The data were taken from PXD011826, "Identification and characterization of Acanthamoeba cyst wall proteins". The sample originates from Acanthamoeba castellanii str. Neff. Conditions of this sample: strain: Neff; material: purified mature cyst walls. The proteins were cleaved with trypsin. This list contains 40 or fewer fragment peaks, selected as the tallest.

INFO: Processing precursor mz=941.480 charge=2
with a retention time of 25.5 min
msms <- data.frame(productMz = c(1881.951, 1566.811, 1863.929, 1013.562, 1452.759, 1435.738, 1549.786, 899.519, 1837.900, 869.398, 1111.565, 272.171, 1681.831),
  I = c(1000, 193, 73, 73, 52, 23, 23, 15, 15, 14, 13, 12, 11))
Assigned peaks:
- 272.171: y2
- 899.519: y7
- 1013.562: y8
- 1452.759: y12
- 1566.811: y13
- 1681.831: y14
- 869.398: b8
- 1111.565: y9-17
- 1435.738: y12-17
- 1549.786: y13-17
- 1881.951: precursor
Putative peptide: ISDNPNIDNATLWRPR (confidence 0.90)
Chemical formula: C81H128N26O26; Calculated mass: 1880.9493 Da; Bond coverage: 6 of 15; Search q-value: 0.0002; Measured neutral mass: 1880.945 Da